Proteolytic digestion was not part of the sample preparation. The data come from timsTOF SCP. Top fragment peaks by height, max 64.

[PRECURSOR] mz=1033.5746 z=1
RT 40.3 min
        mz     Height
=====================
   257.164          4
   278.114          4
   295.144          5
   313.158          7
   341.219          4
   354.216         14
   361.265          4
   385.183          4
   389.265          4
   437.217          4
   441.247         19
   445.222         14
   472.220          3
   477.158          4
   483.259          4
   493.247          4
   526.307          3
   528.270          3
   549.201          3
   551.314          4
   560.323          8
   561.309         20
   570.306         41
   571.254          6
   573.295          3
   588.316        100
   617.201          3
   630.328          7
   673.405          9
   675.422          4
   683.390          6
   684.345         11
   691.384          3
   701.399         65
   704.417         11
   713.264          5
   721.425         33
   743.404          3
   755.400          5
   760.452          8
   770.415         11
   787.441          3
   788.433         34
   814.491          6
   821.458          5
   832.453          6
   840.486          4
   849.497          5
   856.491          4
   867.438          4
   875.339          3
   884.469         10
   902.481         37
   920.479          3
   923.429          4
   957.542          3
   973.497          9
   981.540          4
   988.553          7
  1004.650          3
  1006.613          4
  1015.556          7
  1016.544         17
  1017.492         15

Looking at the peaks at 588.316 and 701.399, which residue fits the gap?
With a residue mass of 113.084, leucine or isoleucine (L/I) matches the gap of 113.083.

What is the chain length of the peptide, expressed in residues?
Residue count: 9.

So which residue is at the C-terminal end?
Leucine or isoleucine (L/I).

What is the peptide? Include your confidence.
{"SPQKFLSNL": "99%"}

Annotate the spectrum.
588.316: b5, 701.399: b6, 570.306: b5-H2O, 902.481: b8, 788.433: b7, 721.425: y6, 441.247: b4, 1016.544: precursor-NH3, 354.216: int(PQK), 770.415: b7-H2O, 884.469: b8-H2O, 673.405: a6, 560.323: a5, 1015.556: precursor-H2O, 832.453: y7-NH3, 683.390: b6-H2O, 849.497: y7, 257.164: int(QK)

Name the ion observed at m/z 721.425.
The peak at m/z 721.425 is the ion y6, which here means the last 6 residues (KFLSNL), charge 1+.

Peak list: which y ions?
y6 and y7.

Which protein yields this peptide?
Microcephalin (MCPH1, Q8NEM0), residues 287 to 295.

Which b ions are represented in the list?
b4, b5, b6, b7 and b8.